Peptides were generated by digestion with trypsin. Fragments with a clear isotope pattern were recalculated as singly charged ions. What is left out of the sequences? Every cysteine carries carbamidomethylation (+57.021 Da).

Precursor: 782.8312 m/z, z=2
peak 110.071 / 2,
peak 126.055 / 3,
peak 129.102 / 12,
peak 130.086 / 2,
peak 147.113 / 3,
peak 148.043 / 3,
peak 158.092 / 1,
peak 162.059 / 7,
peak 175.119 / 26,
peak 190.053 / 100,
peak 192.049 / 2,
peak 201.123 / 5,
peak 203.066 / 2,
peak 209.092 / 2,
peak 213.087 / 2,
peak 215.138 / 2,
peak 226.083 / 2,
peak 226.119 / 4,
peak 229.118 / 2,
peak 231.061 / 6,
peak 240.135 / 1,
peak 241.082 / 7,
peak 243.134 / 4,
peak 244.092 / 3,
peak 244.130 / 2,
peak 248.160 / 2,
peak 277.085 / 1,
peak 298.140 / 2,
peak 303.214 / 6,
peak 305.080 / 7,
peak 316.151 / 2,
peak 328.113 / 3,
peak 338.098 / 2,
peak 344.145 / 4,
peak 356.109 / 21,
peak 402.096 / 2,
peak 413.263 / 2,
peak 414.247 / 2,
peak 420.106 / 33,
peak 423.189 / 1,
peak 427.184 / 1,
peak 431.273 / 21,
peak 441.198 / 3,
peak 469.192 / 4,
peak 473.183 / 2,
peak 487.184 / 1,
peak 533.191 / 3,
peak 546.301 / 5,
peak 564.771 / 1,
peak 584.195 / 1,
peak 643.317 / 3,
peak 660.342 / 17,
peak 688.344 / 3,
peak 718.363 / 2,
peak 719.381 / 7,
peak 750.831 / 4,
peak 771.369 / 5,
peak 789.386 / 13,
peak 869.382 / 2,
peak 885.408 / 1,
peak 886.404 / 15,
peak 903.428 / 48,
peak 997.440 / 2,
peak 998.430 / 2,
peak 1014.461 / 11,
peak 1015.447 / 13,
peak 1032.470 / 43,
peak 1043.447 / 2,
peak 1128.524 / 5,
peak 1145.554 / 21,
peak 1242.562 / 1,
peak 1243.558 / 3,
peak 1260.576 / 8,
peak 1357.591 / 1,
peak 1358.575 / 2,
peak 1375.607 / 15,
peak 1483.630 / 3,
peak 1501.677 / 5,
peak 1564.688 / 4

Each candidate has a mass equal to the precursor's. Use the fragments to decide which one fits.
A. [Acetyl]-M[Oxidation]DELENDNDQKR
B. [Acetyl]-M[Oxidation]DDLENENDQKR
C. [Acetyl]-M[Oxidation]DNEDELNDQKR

Answer: B
Looking at matched b and y ions, we get 9 for A, 15 for B and 9 for C.

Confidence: 99%
Fragment annotation: 175.12: y1, 303.21: y2, 431.27: y3, 546.30: y4, 660.34: y5, 789.39: y6, 903.43: y7, 1032.47: y8, 1145.55: y9, 1260.58: y10, 1375.61: y11, 190.05: b1, 305.08: b2, 420.11: b3, 533.19: b4, 158.09: y1-NH3, 413.26: y3-H2O, 414.25: y3-NH3, 643.32: y5-NH3, 771.37: y6-H2O, 886.40: y7-NH3, 1014.46: y8-H2O, 1015.45: y8-NH3, 1128.52: y9-NH3, 564.77: y9-NH3^2, 1242.56: y10-H2O, 1243.56: y10-NH3, 1357.59: y11-H2O, 1358.58: y11-NH3, 241.08: b2-CH4SO, 356.11: b3-CH4SO, 402.10: b3-H2O, 469.19: b4-CH4SO, 162.06: a1, 277.09: a2, 750.83: parent-CH4SO^2, 201.12: internal-DL-CO, 203.07: internal-DD-CO, 215.14: internal-LE-CO, 226.08: internal-EN-H2O, 229.12: internal-DL, 231.06: internal-DD, 243.13: internal-LE, 244.09: internal-EN, 344.15: internal-DDL